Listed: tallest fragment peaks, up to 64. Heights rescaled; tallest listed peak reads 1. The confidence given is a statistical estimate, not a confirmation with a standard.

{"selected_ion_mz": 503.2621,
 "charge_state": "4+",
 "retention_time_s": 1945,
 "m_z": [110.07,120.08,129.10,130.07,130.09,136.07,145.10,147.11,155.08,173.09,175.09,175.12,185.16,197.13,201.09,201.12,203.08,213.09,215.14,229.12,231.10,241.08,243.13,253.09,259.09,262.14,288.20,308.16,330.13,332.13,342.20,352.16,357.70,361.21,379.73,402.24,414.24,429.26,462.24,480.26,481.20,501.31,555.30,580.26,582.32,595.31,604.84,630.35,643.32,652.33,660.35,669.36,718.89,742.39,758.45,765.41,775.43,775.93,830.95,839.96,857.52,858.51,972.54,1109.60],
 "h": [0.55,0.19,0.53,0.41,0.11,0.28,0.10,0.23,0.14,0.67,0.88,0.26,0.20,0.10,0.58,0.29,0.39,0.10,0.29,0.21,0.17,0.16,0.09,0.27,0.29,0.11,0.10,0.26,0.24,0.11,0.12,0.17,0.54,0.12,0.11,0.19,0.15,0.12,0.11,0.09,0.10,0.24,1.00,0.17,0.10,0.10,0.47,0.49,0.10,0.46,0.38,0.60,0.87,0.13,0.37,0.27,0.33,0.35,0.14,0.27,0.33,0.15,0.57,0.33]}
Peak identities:
175.12  y(1) +R
288.20  y(2) +I
402.24  y(3) +N
501.31  y(4) +V
630.35  y(5) +E
758.45  y(6) +K
379.73  y(6)++
857.52  y(7) +V
429.26  y(7)++
972.54  y(8) +D
1109.60  y(9) +H
555.30  y(9)++
604.84  y(10)++ +V
669.36  y(11)++ +E
718.89  y(12)++ +V
775.43  y(13)++ +I
839.96  y(14)++ +E
203.08  b(2) +MA
332.13  b(3) +E
660.35  y(11)-H2O++
830.95  y(14)-H2O++
175.09  a(2)
173.09  AE-CO internal
201.09  AE internal
201.12  VE-CO internal
215.14  EI-CO internal
229.12  VE internal
231.10  EE-CO internal
241.08  EE-H2O internal
243.13  EI internal
253.09  HD internal
259.09  EE internal
330.13  AEE internal
342.20  EIV internal
352.16  VHD internal
481.20  EVHD internal
110.07  imm. H
775.93  y(13)++ M+1
Call: MAEEIVEVHDVKEVNIR (confidence 0.99)
Theoretical neutral mass: 2009.0252 Da
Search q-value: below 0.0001
Order not fixed by the main ion series: M1-A2

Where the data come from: Digestion enzyme: trypsin. Setup: Orbitrap Exploris 480, HCD.